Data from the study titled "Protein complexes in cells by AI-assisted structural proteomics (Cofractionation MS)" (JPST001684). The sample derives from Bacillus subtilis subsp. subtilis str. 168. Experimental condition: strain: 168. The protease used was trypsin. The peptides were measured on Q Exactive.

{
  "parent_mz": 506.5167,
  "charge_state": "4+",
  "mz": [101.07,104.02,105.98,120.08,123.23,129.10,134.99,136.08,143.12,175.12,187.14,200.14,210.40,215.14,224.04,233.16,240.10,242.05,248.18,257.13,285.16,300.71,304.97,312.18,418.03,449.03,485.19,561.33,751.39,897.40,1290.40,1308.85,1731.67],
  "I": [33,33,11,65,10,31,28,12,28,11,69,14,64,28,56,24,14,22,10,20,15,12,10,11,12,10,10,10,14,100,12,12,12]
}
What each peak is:
175.12,y_1
312.18,y_2
897.40,y_7
215.14,b_2
187.14,a_2
285.16,internal GVQ
485.19,internal PEEE
101.07,immonium Q
First choice: TLSSIIGVQQVPEEETHR
Est. probability: 60%
Not ruled out: something else (prob. 40%)